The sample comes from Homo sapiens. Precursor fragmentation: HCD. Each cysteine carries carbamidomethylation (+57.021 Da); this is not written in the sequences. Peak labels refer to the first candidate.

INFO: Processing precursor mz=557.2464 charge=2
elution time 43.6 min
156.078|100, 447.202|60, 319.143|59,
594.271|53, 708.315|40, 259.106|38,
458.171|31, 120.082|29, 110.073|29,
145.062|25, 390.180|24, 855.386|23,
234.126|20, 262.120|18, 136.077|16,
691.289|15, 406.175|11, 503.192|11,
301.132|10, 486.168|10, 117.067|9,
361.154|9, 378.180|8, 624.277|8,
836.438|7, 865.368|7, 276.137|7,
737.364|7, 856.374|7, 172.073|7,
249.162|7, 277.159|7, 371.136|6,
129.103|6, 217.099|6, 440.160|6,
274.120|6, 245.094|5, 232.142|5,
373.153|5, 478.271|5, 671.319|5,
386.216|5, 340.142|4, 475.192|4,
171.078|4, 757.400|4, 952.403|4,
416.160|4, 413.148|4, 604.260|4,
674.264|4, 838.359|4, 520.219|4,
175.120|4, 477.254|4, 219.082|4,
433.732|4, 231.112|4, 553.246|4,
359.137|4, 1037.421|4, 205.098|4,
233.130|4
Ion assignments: 110.073 Imm-H; 117.067 a2; 120.082 Imm-F; 136.077 Imm-Y; 145.062 b2; 156.078 y1; 172.073 int(GN); 205.098 int(FG); 231.112 a3; 234.126 int(NF-CO); 259.106 b3; 262.120 int(NF); 276.137 int(FGA); 301.132 y2-H2O; 319.143 y2; 378.180 a4; 390.180 y3; 406.175 b4; 447.202 y4; 503.192 b5-NH3; 520.219 b5; 594.271 y5; 691.289 y6-NH3; 708.315 y6; 838.359 y7-NH3; 855.386 y7; 952.403 y8-NH3
Call: SGNFNFGAYH, 0.99
Monoisotopic mass: 1112.4676 Da
Precursor mass error: +9.6 ppm
Precursor neutral mass: 1112.478 Da